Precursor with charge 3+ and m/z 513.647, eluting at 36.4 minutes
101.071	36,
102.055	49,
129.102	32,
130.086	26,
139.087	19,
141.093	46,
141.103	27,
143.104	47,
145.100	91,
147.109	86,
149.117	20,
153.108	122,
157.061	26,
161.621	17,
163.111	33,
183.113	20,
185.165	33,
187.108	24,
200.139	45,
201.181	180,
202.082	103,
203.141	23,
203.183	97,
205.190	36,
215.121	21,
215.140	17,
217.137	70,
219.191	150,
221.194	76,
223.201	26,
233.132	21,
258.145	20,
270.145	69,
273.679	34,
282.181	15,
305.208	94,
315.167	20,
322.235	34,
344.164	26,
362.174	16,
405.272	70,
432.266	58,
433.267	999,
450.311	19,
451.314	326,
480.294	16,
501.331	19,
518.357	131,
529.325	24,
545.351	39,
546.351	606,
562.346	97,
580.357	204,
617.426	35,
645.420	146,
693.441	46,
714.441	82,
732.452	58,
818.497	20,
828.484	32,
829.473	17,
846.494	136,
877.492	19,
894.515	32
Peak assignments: b_1 (433.27), b_2 (546.35), y_1 (451.31), y_2 (580.36), b_3 (645.42), b_5 (846.49), a_2 (518.36), int. SN (202.08), y_2-18 (562.35), cleaved tag (305.21), b_4-18 (714.44), a_1 (405.27), b_4 (732.45), immonium E (102.06), y_3 (693.44), immonium Q (101.07), a_3 (617.43), b_5-18 (828.48), y_5 (894.52), b_2-17 (529.33), int. VS (187.11), a_5 (818.50), int. SNL (315.17), y_5-17 (877.49), b_5-17 (829.47)
Proposed sequence: (itraq8)-QIVSNLEK(itraq8), 50%; alternatively (itraq8)-QLVSNLEK(itraq8), 50%
Neutral mass: 1537.919 Da

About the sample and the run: The sample material stems from Capra hircus. Sample details: strain: Anhui white goat; material: ovary; itraq mix: prepubertal and pubertal ovaries. The protease used was trypsin. Instrument of acquisition: Q Exactive HF.